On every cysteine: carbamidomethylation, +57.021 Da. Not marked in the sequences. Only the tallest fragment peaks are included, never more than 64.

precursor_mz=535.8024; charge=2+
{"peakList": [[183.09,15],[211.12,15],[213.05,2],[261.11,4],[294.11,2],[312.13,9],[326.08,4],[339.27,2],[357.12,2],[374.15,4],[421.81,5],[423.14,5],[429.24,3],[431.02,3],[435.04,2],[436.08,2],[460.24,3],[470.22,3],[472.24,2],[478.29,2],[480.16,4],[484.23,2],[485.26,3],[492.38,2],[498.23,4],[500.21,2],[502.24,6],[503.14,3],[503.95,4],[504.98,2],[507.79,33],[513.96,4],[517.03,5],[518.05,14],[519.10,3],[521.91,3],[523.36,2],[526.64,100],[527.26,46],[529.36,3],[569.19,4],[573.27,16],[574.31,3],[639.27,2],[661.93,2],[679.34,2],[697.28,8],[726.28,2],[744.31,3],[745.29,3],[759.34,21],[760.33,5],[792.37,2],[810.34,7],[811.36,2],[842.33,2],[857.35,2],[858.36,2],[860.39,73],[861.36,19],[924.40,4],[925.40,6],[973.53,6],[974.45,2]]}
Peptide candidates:
* PLTWAQLNK (almost certain)
Formula: C50H79N13O13 | Neutral mass: 1069.590 Da | Termini: one end was not made by the enzyme
Assigned peaks: 261.11: y2 | 374.15: y3 | 502.24: y4 | 573.27: y5 | 759.34: y6 | 860.39: y7 | 973.53: y8 | 211.12: b2 | 312.13: b3 | 498.23: b4 | 569.19: b5 | 697.28: b6 | 810.34: b7 | 924.40: b8 | 357.12: y3-NH3 | 484.23: y4-H2O | 485.26: y4-NH3 | 842.33: y7-H2O | 294.11: b3-H2O | 480.16: b4-H2O | 679.34: b6-H2O | 792.37: b7-H2O | 183.09: a2 | 470.22: a4 | 526.64: parent-H2O 2+ | 574.31: y5 M+1 | 760.33: y6 M+1 | 811.36: b7 M+1 | 861.36: y7 M+1 | 974.45: y8 M+1

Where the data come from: The sample: run type: standard; material: synthetic tryptic peptide pool. Instrument used: Orbitrap Fusion ETD. Fragmentation used: CID. MS2 resolution: low (0.5 m/z tolerance). Origin: chemical peptide synthesis.